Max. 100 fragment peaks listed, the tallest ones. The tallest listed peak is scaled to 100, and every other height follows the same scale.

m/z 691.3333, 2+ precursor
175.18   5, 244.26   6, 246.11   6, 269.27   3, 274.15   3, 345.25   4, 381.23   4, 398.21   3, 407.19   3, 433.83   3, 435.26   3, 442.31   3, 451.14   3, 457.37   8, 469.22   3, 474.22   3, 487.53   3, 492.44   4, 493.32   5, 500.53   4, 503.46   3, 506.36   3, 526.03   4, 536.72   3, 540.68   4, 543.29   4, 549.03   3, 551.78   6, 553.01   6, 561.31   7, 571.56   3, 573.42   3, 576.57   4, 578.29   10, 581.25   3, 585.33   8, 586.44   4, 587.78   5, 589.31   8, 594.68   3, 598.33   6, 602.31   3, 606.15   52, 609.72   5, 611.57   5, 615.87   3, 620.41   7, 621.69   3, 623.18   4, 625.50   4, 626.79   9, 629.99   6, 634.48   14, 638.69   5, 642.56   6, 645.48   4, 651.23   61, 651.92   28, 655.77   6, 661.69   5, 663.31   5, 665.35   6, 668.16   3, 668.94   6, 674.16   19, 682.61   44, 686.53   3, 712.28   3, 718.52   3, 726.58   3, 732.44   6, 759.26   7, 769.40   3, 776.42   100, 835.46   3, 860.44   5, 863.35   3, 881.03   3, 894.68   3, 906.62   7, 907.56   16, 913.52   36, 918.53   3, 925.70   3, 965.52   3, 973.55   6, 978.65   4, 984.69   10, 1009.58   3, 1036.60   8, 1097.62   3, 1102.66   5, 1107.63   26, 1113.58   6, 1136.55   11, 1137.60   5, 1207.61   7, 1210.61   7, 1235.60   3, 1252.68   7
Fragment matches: 175.18 = y1, 274.15 = y2, 776.42 = y7, 913.52 = y8, 984.69 = y9, 1113.58 = y10, 1210.61 = y11, 634.48 = y12(2+), 269.27 = b3, 398.21 = b4, 469.22 = b5, 1207.61 = b12, 381.23 = b4-NH3, 451.14 = b5-H2O, 589.31 = b6-NH3, 578.29 = a6, 606.15 = b6 or y11(2+), 682.61 = precursor-H2O(2+)
Match: NGPEAHPGANYVR, probability 99%
Calculated monoisotopic mass: 1380.6535 Da; Error: -1.0 ppm; Matched intensity: 39%; Precursor neutral mass: 1380.652 Da; Stretches of unproven order: P7-Y11

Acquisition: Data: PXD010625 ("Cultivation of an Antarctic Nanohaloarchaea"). Cell pellet bead-beaten in RIPA buffer; proteins separated on 3-8% Tris-acetate gel, silver-stained, sliced by size range, reduced, alkylated, trypsin-digested in gel; nanoLC-MS/MS on Orbitrap Fusion Lumos. Sample details: run type: fraction series; organism: Candidatus Nanohaloarchaeum antarcticus with Halorubrum lacusprofundi (enrichment co-culture); material: cells (whole cell protein extract); extract: SDS-PAGE gel slice, in-gel trypsin digest; fraction: gel slice 52-95 kDa. Proteins were subjected to digestion with trypsin. The measurements were made on Orbitrap Fusion Lumos. MS2 resolution: low (0.5 m/z tolerance).